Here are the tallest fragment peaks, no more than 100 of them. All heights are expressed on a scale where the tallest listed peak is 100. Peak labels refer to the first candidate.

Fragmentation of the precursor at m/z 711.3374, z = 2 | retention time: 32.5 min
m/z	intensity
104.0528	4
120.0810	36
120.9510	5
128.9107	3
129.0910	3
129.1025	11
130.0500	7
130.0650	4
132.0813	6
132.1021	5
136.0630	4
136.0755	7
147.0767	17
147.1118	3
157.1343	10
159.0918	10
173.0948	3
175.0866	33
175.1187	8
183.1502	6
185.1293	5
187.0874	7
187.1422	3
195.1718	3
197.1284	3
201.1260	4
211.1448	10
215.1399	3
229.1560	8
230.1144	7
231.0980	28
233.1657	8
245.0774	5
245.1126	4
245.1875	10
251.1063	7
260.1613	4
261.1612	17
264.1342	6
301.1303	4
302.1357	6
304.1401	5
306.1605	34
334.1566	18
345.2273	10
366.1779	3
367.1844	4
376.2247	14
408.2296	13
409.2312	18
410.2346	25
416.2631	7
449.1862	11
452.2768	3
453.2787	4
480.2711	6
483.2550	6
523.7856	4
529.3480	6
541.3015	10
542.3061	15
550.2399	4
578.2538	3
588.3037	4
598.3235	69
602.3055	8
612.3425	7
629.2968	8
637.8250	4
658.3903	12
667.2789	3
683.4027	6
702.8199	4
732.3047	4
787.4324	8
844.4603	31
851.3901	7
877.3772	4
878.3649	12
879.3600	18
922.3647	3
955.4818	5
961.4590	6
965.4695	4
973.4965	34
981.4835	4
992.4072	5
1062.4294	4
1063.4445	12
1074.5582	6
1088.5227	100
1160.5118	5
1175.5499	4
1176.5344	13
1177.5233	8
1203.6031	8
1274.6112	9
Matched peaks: 120.08 F immonium; 159.09 W immonium; 175.12 y1; 306.16 a2; 334.16 b2; 345.23 y3; 416.26 y4; 449.19 b3; 529.35 y5; 629.30 y11-17^2+; 658.39 y6; 702.82 p-17^2+; 787.43 y7; 844.46 y8; 955.48 y9-18; 973.50 y9; 1088.52 y10; 1274.61 y11
Match: FWDEGEELAGLR - 99%
Elemental formula: C64H92N16O21 | Theoretical neutral mass: 1420.6623 Da | Precursor mass error: -1.4 ppm | Share of listed intensity explained: 35% | Bond coverage: 10 of 11 | Protein: Uncharacterized conserved protein, contains Zn finger domain (SAMN02745219_02391, A0A1M6IPR3) | Residues: 206-217 | Observed mass: 1420.660 Da | Order not shown by the fragments: G10-L11

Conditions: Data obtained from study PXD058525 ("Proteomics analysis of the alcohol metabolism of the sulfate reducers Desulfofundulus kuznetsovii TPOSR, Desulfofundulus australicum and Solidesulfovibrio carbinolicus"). Experimental condition: organism: Desulfofundulus kuznetsovii; strain: TPOSR; material: cells; genotype: wild type; treatment: electron donor: butanol; dose: 5 mM; medium: sulfate basal medium with cobalt and vitamin B12; time: mid-exponential phase; setting: 55 °C. Proteolysis was carried out with trypsin. MS instrument: Orbitrap Exploris 480 | fragmentation: HCD.